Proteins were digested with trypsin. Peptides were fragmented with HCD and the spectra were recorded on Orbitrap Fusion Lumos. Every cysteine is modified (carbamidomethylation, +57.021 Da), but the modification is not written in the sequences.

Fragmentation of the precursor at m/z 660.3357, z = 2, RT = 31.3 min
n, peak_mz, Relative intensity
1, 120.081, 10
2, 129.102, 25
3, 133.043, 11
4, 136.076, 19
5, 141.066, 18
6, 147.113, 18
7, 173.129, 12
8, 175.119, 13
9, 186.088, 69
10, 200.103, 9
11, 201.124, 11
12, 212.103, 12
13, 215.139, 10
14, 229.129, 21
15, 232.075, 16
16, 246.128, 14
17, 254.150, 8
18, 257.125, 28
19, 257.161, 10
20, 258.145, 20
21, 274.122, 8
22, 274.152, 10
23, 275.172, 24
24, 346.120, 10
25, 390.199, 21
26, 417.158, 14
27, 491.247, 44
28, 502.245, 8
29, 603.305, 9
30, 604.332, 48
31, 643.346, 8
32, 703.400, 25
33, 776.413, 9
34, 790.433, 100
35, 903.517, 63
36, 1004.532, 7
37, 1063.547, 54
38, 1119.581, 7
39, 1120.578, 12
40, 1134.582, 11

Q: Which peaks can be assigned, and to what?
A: y1-H2O (129.10); immonium C(cam) (133.04); y1 (147.11); LS-CO internal (173.13); b3 (186.09); GAA internal (200.10); LS internal (201.12); LT internal (215.14); a4 (229.13); AC internal (232.08); CL-CO internal (246.13); b4 (257.13); y2-H2O (257.16); y2-NH3 (258.15); CL internal (274.12); y2 (275.17); y3 (390.20); b5 (417.16); y4 (491.25); y5 (604.33); y6 (703.40); y7 (790.43); y8 (903.52); y9 (1063.55); y10 (1134.58)

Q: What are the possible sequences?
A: {"GGAACLSVLTDQK": "almost certain"}